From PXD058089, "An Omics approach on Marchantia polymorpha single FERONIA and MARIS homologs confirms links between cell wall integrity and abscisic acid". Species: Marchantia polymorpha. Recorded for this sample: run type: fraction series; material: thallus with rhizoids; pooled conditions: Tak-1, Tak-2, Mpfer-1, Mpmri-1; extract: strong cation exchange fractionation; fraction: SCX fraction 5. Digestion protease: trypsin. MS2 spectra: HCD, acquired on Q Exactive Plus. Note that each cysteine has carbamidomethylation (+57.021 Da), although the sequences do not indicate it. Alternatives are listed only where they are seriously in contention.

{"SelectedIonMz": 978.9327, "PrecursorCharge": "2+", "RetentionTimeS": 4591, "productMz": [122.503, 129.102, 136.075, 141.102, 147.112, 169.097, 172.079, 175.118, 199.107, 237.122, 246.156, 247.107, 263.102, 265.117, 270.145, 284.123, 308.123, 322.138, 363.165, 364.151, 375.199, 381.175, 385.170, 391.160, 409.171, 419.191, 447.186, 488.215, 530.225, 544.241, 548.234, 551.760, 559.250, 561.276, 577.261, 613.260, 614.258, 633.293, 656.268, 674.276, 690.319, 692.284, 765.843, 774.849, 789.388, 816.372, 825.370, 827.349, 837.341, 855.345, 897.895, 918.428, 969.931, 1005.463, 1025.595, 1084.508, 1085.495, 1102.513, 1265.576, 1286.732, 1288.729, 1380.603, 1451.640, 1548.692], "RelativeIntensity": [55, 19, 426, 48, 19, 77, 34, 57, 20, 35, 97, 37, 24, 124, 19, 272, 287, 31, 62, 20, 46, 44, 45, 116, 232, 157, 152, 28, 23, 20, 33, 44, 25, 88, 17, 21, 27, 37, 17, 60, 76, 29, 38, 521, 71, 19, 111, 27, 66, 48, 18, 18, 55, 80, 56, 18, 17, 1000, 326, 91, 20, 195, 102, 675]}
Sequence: SGYTPADYPSEVEWEAR, confident, 99%
Elemental formula: C87H121N21O31
Calculated mass: 1955.8537 Da
Intensity explained: 92%
Backbone bonds with an ion: 14 of 16
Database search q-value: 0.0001
Measured neutral mass: 1955.851 Da
Residues whose order the peaks leave open: S1-Y3
Fragment assignments: 136.075 -> Imm-Y; 141.102 -> internal PA-CO; 169.097 -> internal PA; 175.118 -> y1; 199.107 -> internal TP; 237.122 -> internal YT-CO; 246.156 -> y2; 247.107 -> internal YT-H2O; 265.117 -> internal YT; 270.145 -> internal TPA; 284.123 -> internal PAD; 308.123 -> b3; 322.138 -> internal GYT; 375.199 -> y3; 381.175 -> a4; 385.170 -> internal TPAD; 391.160 -> b4-H2O; 409.171 -> b4; 419.191 -> internal GYTP; 447.186 -> internal PADY; 488.215 -> b5-H2O; 544.241 -> internal EVEW; 551.760 -> y9++; 559.250 -> b6-H2O; 561.276 -> y4; 577.261 -> b6; 633.293 -> y10++; 674.276 -> b7-H2O; 690.319 -> y5; 692.284 -> b7; 765.843 -> y13-H2O++; 774.849 -> y13++; 789.388 -> y6; 816.372 -> y14-H2O++; 825.370 -> y14++; 827.349 -> a8; 837.341 -> b8-H2O; 855.345 -> b8; 897.895 -> y15-H2O++; 918.428 -> y7; 969.931 -> prec-H2O++; 1005.463 -> y8; 1084.508 -> y9-H2O; 1085.495 -> y9-NH3; 1102.513 -> y9; 1265.576 -> y10; 1380.603 -> y11; 1451.640 -> y12; 1548.692 -> y13